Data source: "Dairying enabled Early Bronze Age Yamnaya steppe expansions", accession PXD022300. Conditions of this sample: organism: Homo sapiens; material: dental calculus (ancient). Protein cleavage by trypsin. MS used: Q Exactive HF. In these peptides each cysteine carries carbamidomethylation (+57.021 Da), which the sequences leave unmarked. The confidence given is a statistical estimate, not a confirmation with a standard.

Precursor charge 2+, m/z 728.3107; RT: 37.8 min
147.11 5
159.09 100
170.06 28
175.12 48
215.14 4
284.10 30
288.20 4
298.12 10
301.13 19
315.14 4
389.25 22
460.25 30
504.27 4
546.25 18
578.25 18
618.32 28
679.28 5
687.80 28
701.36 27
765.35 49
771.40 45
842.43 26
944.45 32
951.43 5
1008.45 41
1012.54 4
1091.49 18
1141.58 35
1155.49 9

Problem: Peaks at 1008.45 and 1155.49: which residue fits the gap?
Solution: Gap: 147.04 | Match: methionine (M) with oxidation | Residue mass: 147.04

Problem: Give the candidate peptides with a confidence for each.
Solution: WNM(ox)GWM(ox)NDTLR
Confidence: very strong

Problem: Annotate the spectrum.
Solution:
immonium W 159.09
y1 175.12
int TL 215.14
b2-NH3 284.10
y2 288.20
b2 301.13
y3 389.25
y4 504.27
y9-CH4SO 2+ 546.25
y9 2+ 578.25
y5 618.32
y6-CH4SO 701.36
y6 765.35
y8-CH4SO 944.45
y7 951.43
y8 1008.45
y9-CH4SO 1091.49
y9 1155.49

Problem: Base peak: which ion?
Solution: At m/z 159.09: immonium W, corresponding to the immonium ion of tryptophan.